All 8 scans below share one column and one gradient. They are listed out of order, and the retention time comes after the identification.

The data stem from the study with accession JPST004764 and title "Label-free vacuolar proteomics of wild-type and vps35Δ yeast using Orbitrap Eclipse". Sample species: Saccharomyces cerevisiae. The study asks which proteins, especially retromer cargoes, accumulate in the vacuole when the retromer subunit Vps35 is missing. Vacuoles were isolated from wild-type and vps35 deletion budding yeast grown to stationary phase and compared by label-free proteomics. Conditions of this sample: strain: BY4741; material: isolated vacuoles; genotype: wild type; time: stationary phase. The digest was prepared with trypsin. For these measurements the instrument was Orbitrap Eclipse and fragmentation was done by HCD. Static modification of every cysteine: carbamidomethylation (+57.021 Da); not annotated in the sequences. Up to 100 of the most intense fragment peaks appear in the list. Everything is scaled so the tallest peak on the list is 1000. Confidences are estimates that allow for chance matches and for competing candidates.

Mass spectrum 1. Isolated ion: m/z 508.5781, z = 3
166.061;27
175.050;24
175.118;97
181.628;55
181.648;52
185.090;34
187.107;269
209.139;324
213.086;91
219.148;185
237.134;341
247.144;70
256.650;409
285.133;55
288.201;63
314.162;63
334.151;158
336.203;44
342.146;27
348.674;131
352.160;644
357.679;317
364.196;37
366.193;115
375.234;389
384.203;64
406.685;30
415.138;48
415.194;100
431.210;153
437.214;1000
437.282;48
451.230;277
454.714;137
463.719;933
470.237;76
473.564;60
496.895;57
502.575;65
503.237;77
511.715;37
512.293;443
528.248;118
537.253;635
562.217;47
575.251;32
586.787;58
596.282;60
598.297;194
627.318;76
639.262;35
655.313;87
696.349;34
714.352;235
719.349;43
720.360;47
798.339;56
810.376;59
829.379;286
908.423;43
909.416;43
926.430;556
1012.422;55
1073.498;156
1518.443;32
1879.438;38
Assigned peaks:
ion	m/z
y1	175.12
int PD-CO	185.09
a2	187.11
int VH-CO	209.14
int PD	213.09
int VF-CO	219.15
int VH	237.13
int VF	247.14
y4++	256.65
y2	288.20
y5++	314.16
b3-H2O	334.15
int VHV	336.20
y6-H2O++	348.67
b3	352.16
y6++	357.68
y3	375.23
int HVF	384.20
y7++	415.19
y11+++	437.21
b4	451.23
y8-H2O++	454.71
y8++	463.72
y12+++	470.24
prec-H2O+++	502.58
y4	512.29
y9-H2O++	528.25
y9++	537.25
b10++	575.25
y10++	586.79
b5	598.30
y5	627.32
y11++	655.31
y6	714.35
b7	810.38
y7	829.38
y8-H2O	908.42
y8	926.43
y9	1073.50
Leading candidate: DVHVFPDSDHSIR (secure, 99%)
Recorded at 25.3 min

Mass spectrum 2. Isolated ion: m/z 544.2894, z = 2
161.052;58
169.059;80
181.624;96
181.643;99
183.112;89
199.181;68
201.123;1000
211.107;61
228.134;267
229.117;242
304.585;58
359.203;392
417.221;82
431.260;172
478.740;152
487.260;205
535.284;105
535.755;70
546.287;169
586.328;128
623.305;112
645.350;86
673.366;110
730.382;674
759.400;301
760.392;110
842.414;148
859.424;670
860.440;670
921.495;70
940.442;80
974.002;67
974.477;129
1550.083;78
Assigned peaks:
ion	m/z
b2-NH3	211.11
b2	228.13
y4	431.26
y9-H2O++	478.74
prec-H2O++	535.28
y5	546.29
y6	645.35
y7	759.40
y8	860.44
y9	974.48
Leading candidate: LNTNVDGNIK (secure, 99%)
Recorded at 17.0 min

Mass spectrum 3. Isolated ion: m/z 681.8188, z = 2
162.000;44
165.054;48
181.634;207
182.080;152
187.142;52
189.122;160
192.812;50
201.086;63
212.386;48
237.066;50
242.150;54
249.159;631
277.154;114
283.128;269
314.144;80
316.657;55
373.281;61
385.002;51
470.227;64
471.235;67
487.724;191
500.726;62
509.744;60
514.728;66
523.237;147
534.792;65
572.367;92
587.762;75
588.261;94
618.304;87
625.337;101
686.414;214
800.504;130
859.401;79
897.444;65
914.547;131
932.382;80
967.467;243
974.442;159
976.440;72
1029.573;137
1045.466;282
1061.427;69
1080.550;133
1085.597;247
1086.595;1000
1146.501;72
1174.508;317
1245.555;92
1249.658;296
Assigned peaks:
ion	m/z
y2	189.12
b4	471.24
b9++	487.72
b10++	523.24
b11++	587.76
b11++ 13C	588.26
b5	618.30
b8	859.40
b9	974.44
b10	1045.47
b11	1174.51
b12	1245.56
Leading candidate: LGYHFGPSDAEAV (secure, 99%)
Recorded at 40.5 min

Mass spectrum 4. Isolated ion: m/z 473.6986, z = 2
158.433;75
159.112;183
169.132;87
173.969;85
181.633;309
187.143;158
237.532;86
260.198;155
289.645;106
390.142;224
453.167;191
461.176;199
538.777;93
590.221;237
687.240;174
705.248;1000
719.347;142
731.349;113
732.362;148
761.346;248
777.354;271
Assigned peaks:
ion	m/z
y3	390.14
y4	461.18
y5	590.22
y6-H2O	687.24
y6	705.25
Leading candidate: AGIDEAHSM[Oxidation] (secure, 99%)
Recorded at 8.1 min

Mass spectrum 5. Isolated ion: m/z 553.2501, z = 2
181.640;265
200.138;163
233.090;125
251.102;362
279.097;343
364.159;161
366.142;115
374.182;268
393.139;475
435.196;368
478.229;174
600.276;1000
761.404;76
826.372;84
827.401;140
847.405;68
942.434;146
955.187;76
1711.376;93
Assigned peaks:
ion	m/z
a2	251.10
b2	279.10
int PEH	364.16
y3	374.18
b3	393.14
b7++	435.20
y5	600.28
y7	827.40
y8	942.43
Leading candidate: YDNIPEHAF (secure, 99%)
Recorded at 32.2 min

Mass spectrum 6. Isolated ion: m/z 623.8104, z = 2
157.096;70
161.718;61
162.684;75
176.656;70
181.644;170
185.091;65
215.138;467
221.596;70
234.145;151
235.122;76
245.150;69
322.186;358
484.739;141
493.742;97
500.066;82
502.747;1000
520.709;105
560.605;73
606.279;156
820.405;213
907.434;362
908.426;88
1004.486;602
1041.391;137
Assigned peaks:
ion	m/z
int PS-CO	157.10
int PS	185.09
a2	215.14
y2	234.15
y9-H2O++	493.74
y9++	502.75
y5	606.28
y7	820.41
y8	907.43
y9	1004.49
Leading candidate: EIPSTLNEESK (secure, 99%)
Recorded at 19.6 min

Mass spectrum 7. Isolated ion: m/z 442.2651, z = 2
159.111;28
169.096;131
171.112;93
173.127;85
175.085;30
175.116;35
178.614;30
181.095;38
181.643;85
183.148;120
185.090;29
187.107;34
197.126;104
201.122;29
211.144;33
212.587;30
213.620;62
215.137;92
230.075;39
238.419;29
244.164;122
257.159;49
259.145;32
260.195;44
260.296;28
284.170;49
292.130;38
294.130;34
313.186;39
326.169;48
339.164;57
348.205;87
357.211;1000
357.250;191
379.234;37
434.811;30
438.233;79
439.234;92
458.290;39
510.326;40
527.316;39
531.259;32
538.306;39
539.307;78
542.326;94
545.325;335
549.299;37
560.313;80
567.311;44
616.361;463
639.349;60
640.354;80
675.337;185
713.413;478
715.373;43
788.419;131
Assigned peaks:
ion	m/z
int PA	169.10
b2	171.11
int PL-CO	183.15
int VP	197.13
int PL	211.14
y2	260.20
y7-H2O++	348.21
y7++	357.21
y3	357.25
y4	458.29
y5-H2O	527.32
y5	545.33
int PASTPL	567.31
y6	616.36
y7	713.41
Leading candidate: AVPASTPLK (secure, 99%)
Recorded at 14.8 min

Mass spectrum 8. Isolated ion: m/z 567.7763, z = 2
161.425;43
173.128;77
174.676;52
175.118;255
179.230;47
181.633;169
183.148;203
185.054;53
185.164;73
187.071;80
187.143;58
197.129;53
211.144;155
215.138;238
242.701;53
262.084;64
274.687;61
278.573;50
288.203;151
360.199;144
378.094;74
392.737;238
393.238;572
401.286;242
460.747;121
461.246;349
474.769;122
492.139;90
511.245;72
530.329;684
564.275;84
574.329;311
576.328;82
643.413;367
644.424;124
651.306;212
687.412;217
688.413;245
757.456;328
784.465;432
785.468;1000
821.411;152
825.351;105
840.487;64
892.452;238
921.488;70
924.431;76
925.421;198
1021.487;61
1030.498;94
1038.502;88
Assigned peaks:
ion	m/z
y1	175.12
y2	288.20
b3	378.09
y3	401.29
b4	492.14
y4	530.33
y5	643.41
y6	757.46
y7-CH4SO	840.49
Leading candidate: DDM[Oxidation]NIEIIR (secure, 99%)
Recorded at 32.1 min